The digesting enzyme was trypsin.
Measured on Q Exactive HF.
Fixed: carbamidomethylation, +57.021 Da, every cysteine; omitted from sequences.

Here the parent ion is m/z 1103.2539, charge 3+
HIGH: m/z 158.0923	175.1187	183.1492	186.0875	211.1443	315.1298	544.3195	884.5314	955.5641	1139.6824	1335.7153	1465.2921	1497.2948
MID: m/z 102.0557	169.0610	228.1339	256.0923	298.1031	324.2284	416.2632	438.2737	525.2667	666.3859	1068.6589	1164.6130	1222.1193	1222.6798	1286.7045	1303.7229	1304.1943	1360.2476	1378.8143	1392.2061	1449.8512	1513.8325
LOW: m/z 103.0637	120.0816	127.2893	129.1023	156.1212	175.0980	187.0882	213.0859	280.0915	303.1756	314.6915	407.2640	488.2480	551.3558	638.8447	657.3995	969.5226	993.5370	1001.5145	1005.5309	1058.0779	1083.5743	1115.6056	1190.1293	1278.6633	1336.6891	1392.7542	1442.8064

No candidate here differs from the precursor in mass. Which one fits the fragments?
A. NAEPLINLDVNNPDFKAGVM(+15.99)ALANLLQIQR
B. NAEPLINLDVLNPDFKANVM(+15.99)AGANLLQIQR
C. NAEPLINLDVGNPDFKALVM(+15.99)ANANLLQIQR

A: NAEPLINLDVNNPDFKAGVM(+15.99)ALANLLQIQR. Count of matched b and y ions: 21 for A, 16 for B and 15 for C.

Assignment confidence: 99%
Annotation:
  102.0557 imm(E)
  120.0816 imm(F)
  158.0923 a2
  169.0610 b2-NH3
  175.1187 y1
  183.1492 int. PL-CO
  186.0875 b2
  211.1443 int. PL
  213.0859 int. PD
  228.1339 int. IN
  298.1031 b3-NH3
  303.1756 y2
  315.1298 b3
  324.2284 int. PLI
  416.2632 y3
  488.2480 int. PDFK
  525.2667 b5
  544.3195 y4
  551.3558 int. PLINL
  657.3995 y5
  884.5314 y7
  955.5641 y8
  1058.0779 y19++
  1068.6589 y9
  1139.6824 y10
  1164.6130 y21++
  1190.1293 y22-CH4SO++
  1222.1193 y22++
  1278.6633 y23++
  1286.7045 y11
  1335.7153 y24++
  1378.8143 y13-CH4SO
  1442.8064 y13
  1449.8512 y14-CH4SO
  1497.2948 y27++
  1513.8325 y14